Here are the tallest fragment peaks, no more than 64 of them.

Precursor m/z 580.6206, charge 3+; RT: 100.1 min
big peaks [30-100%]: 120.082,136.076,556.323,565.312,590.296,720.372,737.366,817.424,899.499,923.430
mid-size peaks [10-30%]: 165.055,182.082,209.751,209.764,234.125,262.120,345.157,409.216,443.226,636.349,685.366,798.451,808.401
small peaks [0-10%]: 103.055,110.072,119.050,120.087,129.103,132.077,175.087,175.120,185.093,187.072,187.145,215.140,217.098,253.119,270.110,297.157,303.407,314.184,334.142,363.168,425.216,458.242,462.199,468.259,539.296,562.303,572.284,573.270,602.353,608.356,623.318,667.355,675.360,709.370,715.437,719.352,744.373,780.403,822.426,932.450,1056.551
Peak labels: {"y1": 182.082, "y2": 253.119, "y5": 623.318, "y6": 720.372, "y7": 817.424, "y7++": 409.216, "y8": 932.450, "b3": 314.184, "b4": 443.226, "b5": 590.296, "b6": 737.366, "b7": 808.401, "b8": 923.430, "b13++": 744.373, "b3-NH3": 297.157, "b4-H2O": 425.216, "b5-H2O": 572.284, "b5-NH3": 573.270, "b6-H2O": 719.352, "a5": 562.303, "a6": 709.370, "a7": 780.403, "internal-AD": 187.072, "internal-FAD": 334.142, "internal-GQEF": 462.199, "internal-PRVD": 468.259, "internal-PRVDA": 539.296, "internal-PPRVD": 565.312, "internal-PPRVDA": 636.349, "F immonium": 120.082, "Y immonium": 136.076}
Top candidate: KGQEFFADPPRVDAY (confident)
Elemental formula: C80H114N20O24 | Calculated mass: 1738.8315 Da | Error: +4.9 ppm | Matched intensity: 64% | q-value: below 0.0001 | Source protein: GH23780p (ND-15, Q7K1C0) | Position in protein: 87-101 | Species: Drosophila melanogaster | Measured neutral mass: 1738.840 Da | Order taken from the database: K1-Q3, R11-D13

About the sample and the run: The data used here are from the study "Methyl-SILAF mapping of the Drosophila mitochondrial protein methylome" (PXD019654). The sample was taken from Drosophila melanogaster. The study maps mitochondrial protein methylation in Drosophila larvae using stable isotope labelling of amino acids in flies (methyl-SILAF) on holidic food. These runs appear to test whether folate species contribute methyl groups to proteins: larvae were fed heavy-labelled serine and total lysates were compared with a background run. Protease: trypsin. For these spectra the fragmentation method was HCD.